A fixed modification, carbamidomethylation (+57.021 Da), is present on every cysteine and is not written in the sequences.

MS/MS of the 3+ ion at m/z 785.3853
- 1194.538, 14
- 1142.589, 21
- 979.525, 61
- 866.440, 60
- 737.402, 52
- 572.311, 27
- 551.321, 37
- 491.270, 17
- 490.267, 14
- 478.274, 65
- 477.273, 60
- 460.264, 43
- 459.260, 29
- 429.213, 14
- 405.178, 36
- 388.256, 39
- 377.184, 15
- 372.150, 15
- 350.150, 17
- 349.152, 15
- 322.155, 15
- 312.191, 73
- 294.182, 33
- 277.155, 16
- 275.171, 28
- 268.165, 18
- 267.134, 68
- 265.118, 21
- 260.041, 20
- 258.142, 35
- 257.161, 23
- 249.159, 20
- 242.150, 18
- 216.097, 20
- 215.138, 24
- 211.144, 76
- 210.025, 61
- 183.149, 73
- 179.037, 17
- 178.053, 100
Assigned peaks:
y2+ +QK	275.171
y3+ +L	388.256
y4+ +Y	551.321
y5+ +W	737.402
y6+ +E	866.440
y7+ +L	979.525
y7++	490.267
y8+ +Y	1142.589
y2-H2O+	257.161
y2-NH3+	258.142
b4-H2O+	372.150
b12-H2O+	1194.538
internal-LEW	429.213
Possible sequences:
  SSQSIVHSNGNTYLEWYLQK [very likely, 90%]
PTMs: none | Theoretical neutral mass: 2353.1339 Da | Cleavages seen: 7 of 19 | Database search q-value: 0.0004

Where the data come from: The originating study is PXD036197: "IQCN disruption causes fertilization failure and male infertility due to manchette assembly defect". The sample was prepared from Mus musculus. Recorded for this sample: strain: C57BL/6J; material: testis; time: 8 weeks of age; extract: calmodulin immunoprecipitation eluate. The peptides result from digestion with trypsin. MS/MS acquired on Q Exactive HF. Multiply charged fragments may be listed at their singly charged m/z, since the data were charge-deconvoluted.